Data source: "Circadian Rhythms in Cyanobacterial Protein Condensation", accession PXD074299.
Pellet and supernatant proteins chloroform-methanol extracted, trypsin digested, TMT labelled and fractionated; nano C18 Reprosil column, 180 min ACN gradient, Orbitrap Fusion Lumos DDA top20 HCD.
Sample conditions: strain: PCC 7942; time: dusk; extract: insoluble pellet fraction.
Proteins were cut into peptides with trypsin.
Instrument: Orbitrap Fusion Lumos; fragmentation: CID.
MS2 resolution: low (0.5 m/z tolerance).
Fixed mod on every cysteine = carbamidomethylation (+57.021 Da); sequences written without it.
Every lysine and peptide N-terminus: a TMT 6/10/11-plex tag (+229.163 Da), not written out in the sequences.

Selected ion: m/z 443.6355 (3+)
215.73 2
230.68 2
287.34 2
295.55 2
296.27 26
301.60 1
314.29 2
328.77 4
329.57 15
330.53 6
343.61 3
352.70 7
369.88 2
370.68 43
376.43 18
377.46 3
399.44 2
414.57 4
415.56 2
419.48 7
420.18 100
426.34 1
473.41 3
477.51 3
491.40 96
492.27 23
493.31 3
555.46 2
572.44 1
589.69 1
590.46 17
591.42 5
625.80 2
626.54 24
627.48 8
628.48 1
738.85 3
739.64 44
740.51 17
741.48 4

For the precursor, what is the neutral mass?
Taking the proton mass 1.00728 off the m/z and then multiplying by 3 gives 1327.885 Da.

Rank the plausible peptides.
- VLLALVDK	secure

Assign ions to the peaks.
ion	m/z
b_5++	370.68
y_1	376.43
y_1 13C	377.46
b_6++	420.18
y_2-H2O	473.41
b_7++	477.51
y_2	491.40
y_2 13C	492.27
b_3	555.46
y_3	590.46
y_3 13C	591.42
b_4	626.54
b_4 13C	627.48
b_5	739.64
b_5 13C	740.51

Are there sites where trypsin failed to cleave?
No.

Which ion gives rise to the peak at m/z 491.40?
That's y_2 at m/z 491.40, in other words the last 2 residues (DK), charge 1+.

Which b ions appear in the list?
b3, b4, b5, b6 and b7.

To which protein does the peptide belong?
Adenylosuccinate lyase (Synpcc7942_0315, Q31RH2), residues 357 to 364; it is shared, with other genes numbering 2.